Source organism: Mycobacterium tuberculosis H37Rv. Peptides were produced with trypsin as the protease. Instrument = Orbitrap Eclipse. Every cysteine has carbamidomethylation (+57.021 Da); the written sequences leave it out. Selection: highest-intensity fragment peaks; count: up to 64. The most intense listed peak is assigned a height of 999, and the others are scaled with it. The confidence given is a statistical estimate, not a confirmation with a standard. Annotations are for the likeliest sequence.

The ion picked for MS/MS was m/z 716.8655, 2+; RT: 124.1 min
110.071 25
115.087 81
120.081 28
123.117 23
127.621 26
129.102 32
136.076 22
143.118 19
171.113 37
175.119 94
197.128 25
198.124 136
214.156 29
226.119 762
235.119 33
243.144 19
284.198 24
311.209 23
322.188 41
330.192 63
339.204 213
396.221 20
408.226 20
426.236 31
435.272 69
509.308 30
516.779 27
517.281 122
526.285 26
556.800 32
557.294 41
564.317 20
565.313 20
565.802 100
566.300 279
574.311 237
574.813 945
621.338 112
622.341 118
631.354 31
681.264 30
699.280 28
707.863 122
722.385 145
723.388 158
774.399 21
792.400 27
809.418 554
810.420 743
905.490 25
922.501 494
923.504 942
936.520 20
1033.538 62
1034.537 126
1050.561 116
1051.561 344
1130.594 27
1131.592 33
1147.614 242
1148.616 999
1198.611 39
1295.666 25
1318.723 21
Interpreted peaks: {"y(1) +R": 175.119, "y(8)": 936.520, "y(10) +FD": 1198.611, "y(11) +P": 1295.666, "b(2) +HP": 235.119, "y(9)-H2O": 1033.538, "precursor-H2O²⁺": 707.863, "imm H": 110.071, "imm F": 120.081, "imm Y": 136.076}
ID: HPFDAELVSYVR [highly likely]
Calculated mass: 1431.7147 Da
Precursor mass error: +1.2 ppm
From protein: ESX-5 secretion system protein EccA5 (eccA5, P9WPI1)
Organism: Mycobacterium tuberculosis
Precursor neutral mass: 1431.716 Da
Residues the ladder does not order: F3-D4, A5-V11
Probable second peptide in the scan: LGIPQISTGELFR [z=2] - b(2) 171.113, b(3) 284.198, y(2) 322.188, y(3) 435.272, b(5) 509.308, y(4) 564.317, y(5) 621.338, y(6) 722.385, y(7) 809.418, y(8) 922.501, y(9) 1050.561, y(10) 1147.614